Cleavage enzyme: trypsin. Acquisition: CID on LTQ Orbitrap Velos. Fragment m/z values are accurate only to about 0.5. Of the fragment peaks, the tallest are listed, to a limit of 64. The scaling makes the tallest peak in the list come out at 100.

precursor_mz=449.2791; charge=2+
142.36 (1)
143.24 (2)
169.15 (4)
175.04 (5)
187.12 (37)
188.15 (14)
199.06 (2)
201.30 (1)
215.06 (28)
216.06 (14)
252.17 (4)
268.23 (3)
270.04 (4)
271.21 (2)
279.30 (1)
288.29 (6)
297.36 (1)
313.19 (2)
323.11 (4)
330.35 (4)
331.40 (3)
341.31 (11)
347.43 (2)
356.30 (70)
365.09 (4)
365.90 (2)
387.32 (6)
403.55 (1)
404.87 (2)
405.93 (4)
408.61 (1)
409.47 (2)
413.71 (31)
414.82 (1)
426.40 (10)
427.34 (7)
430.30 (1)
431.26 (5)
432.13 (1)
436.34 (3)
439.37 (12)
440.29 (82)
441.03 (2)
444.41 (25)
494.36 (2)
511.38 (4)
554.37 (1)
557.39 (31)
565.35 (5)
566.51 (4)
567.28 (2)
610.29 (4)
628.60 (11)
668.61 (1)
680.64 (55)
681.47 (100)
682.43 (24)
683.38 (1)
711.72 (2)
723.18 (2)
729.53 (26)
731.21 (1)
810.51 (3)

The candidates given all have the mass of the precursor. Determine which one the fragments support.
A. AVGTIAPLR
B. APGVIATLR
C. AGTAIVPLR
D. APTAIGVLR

D fits best.

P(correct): 0.99
Peak labels: 175.04 [y(1)], 288.29 [y(2)], 387.32 [y(3)], 444.41 [y(4)], 557.39 [y(5)], 628.60 [y(6)], 729.53 [y(7)], 413.71 [y(8)++], 169.15 [b(2)], 341.31 [b(4)], 511.38 [b(6)], 610.29 [b(7)], 252.17 [b(3)-H2O], 323.11 [b(4)-H2O], 436.34 [b(5)-H2O], 426.40 [a(5) or y(4)-H2O], 440.29 [precursor-H2O++]